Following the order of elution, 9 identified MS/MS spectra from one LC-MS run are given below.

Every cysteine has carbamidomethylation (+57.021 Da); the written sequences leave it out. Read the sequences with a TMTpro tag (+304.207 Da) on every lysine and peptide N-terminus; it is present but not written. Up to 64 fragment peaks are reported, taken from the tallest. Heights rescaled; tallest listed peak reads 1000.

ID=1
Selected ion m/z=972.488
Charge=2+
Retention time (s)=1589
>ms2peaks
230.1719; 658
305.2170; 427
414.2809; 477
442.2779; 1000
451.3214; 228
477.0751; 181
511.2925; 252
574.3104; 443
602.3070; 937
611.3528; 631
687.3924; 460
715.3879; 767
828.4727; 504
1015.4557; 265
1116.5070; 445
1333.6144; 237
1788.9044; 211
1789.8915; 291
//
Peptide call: HCLLTCEDCK, 0.99
Formula: C68[13C]14H136N18[15N]4O25S3 | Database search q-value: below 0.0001
Identified fragments: cleaved tag = 305.2170; a1 = 414.2809; b1 = 442.2779; y1 = 451.3214; a2 = 574.3104; b2 = 602.3070; y2 = 611.3528; a3 = 687.3924; b3 = 715.3879; b4 = 828.4727; y5 = 1015.4557; y6 = 1116.5070; b8 = 1333.6144

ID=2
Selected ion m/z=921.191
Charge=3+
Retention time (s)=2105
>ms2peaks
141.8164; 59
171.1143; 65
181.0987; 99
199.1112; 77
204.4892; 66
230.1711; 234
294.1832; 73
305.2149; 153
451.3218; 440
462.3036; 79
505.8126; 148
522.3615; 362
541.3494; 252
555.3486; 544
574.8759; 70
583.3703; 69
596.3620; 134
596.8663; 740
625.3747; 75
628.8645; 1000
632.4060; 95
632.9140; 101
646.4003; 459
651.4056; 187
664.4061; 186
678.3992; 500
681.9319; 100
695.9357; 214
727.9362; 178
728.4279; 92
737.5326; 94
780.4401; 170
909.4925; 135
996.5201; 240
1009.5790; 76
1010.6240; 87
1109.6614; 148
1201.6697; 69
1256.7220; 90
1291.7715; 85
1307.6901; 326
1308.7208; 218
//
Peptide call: KGESVM(ox)VVPTLSEEEAK, 0.99
Formula: C102[13C]21H208N22[15N]6O39S | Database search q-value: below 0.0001
Identified fragments: cleaved tag = 305.2149; y1 = 451.3218; b4++ = 505.8126; y2 = 522.3615; b5++ = 555.3486; b6++ = 628.8645; y3 = 651.4056; b7++ = 678.3992; b8++ = 727.9362; y4 = 780.4401; y5 = 909.4925; y6 = 996.5201; b4 = 1010.6240; b5 = 1109.6614; b6 = 1256.7220; y9 = 1307.6901

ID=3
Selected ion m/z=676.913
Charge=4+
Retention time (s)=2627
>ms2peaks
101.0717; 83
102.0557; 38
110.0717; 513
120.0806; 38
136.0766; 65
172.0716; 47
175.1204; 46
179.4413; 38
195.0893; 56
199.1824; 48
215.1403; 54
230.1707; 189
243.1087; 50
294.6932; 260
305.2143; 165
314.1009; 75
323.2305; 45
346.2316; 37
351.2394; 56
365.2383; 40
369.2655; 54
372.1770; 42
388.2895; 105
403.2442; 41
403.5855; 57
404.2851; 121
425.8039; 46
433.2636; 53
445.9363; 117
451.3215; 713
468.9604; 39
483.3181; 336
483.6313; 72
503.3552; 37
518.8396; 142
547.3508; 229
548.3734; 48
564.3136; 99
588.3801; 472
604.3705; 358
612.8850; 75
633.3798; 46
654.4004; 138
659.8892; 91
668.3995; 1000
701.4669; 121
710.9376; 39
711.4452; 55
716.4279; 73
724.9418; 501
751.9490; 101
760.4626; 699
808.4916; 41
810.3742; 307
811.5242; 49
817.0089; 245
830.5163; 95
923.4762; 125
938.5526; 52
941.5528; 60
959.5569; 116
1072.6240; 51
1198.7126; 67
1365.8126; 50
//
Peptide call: KLDAGNQLALIEELHK, 0.99
Formula: C103[13C]21H209N25[15N]6O34 | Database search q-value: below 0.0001
Identified fragments: imm Q = 101.0717; imm E = 102.0557; imm H = 110.0717; internal GN = 172.0716; internal NQ = 243.1087; y2++ = 294.6932; cleaved tag = 305.2143; y3++ = 351.2394; b1++ = 369.2655; internal IEE = 372.1770; b2++ = 425.8039; y1 = 451.3215; b3++ = 483.3181; b4++ = 518.8396; b5++ = 547.3508; y2 = 588.3801; b6++ = 604.3705; b7-NH3++ = 659.8892; b7++ = 668.3995; y3 = 701.4669; b8-NH3++ = 716.4279; b8++ = 724.9418; b9-NH3++ = 751.9490; b9++ = 760.4626; b10-NH3++ = 808.4916; b10++ = 817.0089; y4 = 830.5163; y5-H2O = 941.5528; y5 = 959.5569; y6 = 1072.6240

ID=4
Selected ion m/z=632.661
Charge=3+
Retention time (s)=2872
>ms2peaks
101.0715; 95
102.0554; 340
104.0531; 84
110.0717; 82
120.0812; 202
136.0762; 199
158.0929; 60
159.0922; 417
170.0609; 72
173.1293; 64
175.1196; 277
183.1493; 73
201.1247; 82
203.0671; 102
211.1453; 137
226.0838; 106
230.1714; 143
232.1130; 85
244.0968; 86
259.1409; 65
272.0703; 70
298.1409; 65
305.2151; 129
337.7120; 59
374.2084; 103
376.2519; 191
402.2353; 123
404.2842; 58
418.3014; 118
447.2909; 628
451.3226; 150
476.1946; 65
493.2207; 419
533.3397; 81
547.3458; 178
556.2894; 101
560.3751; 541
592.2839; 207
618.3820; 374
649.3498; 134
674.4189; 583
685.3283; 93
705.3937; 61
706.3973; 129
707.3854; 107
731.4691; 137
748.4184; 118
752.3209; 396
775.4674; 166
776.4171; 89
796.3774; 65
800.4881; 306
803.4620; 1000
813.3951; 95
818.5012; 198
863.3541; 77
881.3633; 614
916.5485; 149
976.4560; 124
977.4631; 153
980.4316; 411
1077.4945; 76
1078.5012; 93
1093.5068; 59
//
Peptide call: AALNELVECVGCTR, 0.99
Formula: C72[13C]7H135N21[15N]2O26S2 | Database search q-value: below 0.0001
Identified fragments: imm E = 102.0554; y1-NH3 = 158.0929; y1 = 175.1196; y2-NH3 = 259.1409; cleaved tag = 305.2151; b1 = 376.2519; b2 = 447.2909; y4-NH3 = 476.1946; y4 = 493.2207; b3 = 560.3751; y5 = 592.2839; b4 = 674.4189; y6 = 752.3209; a5 = 775.4674; b5 = 803.4620; y7-H2O = 863.3541; y7 = 881.3633; b6 = 916.5485; y8 = 980.4316

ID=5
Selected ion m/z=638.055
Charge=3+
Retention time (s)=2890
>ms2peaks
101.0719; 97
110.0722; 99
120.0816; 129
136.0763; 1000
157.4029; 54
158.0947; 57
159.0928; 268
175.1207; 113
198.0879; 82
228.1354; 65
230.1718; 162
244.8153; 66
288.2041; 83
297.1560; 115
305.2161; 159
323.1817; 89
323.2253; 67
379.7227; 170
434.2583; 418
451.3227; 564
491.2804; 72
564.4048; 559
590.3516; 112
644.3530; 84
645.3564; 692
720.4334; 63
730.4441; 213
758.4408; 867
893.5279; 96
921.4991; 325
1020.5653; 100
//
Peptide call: EPNLYVQSILK, 0.99
Formula: C76[13C]14H148N16[15N]4O24 | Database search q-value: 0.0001
Identified fragments: imm Q = 101.0719; imm Y = 136.0763; internal NL = 228.1354; cleaved tag = 305.2161; b1 = 434.2583; y1 = 451.3227; y2 = 564.4048; b3 = 645.3564; a4 = 730.4441; b4 = 758.4408; b5 = 921.4991; b6 = 1020.5653

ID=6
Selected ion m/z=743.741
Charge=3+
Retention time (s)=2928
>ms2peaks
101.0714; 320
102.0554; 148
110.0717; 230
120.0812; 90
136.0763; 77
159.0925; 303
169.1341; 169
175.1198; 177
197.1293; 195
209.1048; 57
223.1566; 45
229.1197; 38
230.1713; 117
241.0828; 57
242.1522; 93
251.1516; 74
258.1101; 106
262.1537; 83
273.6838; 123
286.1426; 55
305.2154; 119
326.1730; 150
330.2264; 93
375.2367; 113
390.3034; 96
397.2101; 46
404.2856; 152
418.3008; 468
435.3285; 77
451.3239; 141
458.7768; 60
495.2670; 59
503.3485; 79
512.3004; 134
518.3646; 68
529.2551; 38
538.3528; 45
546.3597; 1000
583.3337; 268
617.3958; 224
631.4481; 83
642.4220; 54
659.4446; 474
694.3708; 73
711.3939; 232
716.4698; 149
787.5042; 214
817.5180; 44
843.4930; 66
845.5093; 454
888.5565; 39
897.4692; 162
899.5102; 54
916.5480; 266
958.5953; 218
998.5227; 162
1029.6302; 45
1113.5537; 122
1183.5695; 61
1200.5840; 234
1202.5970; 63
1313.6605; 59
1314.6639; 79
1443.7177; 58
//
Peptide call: LQLQELSDTWQAHLSR, 0.99
Formula: C92[13C]7H158N26[15N]2O30 | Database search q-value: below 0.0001
Identified fragments: imm Q = 101.0714; imm E = 102.0554; imm H = 110.0717; imm W = 159.0925; y1 = 175.1198; internal AH = 209.1048; internal HL-CO = 223.1566; internal QL = 242.1522; internal HL = 251.1516; internal QE = 258.1101; y2 = 262.1537; cleaved tag = 305.2154; y3 = 375.2367; a1 = 390.3034; b1 = 418.3008; y4-NH3 = 495.2670; y4 = 512.3004; a2 = 518.3646; b2 = 546.3597; y5 = 583.3337; a3 = 631.4481; b3-NH3 = 642.4220; b3 = 659.4446; y6-NH3 = 694.3708; y6 = 711.3939; b4 = 787.5042; a5 = 888.5565; y7 = 897.4692; b5 = 916.5480; y8 = 998.5227; b6 = 1029.6302; y9 = 1113.5537; y10 = 1200.5840; y11 = 1313.6605; y11 isotope = 1314.6639

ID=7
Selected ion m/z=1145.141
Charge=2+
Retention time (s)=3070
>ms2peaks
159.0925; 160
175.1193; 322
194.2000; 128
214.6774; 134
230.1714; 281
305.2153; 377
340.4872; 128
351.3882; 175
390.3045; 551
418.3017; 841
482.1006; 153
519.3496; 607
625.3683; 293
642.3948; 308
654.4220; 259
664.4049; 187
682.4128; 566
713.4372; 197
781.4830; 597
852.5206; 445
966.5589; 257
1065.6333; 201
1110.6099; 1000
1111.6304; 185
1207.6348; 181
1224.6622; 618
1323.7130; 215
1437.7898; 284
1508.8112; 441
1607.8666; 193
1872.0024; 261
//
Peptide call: ITYVANVNPGGWAPASVLR, 0.99
Formula: C99[13C]7H166N26[15N]2O28 | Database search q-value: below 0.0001
Identified fragments: imm W = 159.0925; y1 = 175.1193; cleaved tag = 305.2153; a1 = 390.3045; b1 = 418.3017; b2 = 519.3496; y6-NH3 = 625.3683; y6 = 642.3948; a3 = 654.4220; b3-H2O = 664.4049; b3 = 682.4128; y7 = 713.4372; b4 = 781.4830; b5 = 852.5206; b6 = 966.5589; b7 = 1065.6333; y11 = 1110.6099; y12-NH3 = 1207.6348; y12 = 1224.6622; y13 = 1323.7130; y14 = 1437.7898; y15 = 1508.8112; y16 = 1607.8666; y18 = 1872.0024

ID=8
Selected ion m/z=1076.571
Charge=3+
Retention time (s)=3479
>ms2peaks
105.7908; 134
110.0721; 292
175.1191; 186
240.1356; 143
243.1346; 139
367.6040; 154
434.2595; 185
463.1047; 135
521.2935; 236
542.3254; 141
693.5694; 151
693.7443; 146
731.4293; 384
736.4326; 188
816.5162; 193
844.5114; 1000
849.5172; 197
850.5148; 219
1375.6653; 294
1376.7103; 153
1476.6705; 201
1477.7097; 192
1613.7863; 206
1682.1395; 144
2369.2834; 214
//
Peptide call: ESPLLPAAAELAFHTVNCSALNAEELR, 0.90
Formula: C135[13C]7H228N36[15N]2O45S | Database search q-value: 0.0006
Identified fragments: imm H = 110.0721; y1 = 175.1191; internal PAA = 240.1356; internal EL = 243.1346; b1 = 434.2595; b2 = 521.2935; b4 = 731.4293; a5 = 816.5162; b5 = 844.5114; y12 = 1375.6653; y14 = 1613.7863

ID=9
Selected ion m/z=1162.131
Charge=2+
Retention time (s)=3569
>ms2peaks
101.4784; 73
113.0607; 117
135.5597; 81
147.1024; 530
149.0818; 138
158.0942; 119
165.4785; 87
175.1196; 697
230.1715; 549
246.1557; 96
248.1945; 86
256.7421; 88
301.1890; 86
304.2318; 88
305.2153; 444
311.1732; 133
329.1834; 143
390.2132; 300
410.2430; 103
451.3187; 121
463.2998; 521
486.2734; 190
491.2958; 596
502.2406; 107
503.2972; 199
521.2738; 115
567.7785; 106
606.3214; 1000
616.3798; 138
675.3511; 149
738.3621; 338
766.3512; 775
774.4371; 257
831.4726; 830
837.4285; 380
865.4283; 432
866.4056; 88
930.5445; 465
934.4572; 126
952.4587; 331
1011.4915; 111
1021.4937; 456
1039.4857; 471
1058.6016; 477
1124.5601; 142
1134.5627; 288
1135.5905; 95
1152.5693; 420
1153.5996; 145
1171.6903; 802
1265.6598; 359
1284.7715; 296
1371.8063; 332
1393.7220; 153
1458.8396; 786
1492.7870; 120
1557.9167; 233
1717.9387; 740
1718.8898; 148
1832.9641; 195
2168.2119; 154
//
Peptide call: WDCVSSILQVGGTIIGSAR, 0.99
Formula: C95[13C]7H168N26[15N]2O31S | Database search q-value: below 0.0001
Identified fragments: y1-NH3 = 158.0942; y1 = 175.1196; y2 = 246.1557; cleaved tag = 305.2153; internal GGTI = 329.1834; y4 = 390.2132; a1 = 463.2998; y5-NH3 = 486.2734; b1 = 491.2958; y5 = 503.2972; b2 = 606.3214; y6 = 616.3798; a3 = 738.3621; b3 = 766.3512; y9 = 831.4726; a4 = 837.4285; b4 = 865.4283; y10 = 930.5445; b5-H2O = 934.4572; b5 = 952.4587; a6 = 1011.4915; b6-H2O = 1021.4937; b6 = 1039.4857; y11 = 1058.6016; b7-H2O = 1134.5627; b7 = 1152.5693; y12 = 1171.6903; b8 = 1265.6598; y13 = 1284.7715; y14 = 1371.8063; b9 = 1393.7220; y15 = 1458.8396; b10 = 1492.7870; y16 = 1557.9167; y17 = 1717.9387; y18 = 1832.9641

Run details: The biological material was derived from Mus musculus. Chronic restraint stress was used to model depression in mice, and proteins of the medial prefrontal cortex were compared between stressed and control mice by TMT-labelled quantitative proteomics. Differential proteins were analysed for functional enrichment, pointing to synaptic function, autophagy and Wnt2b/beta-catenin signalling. Sample conditions: material: medial prefrontal cortex. Cleavage enzyme: trypsin. Instrument used: Orbitrap Fusion Lumos.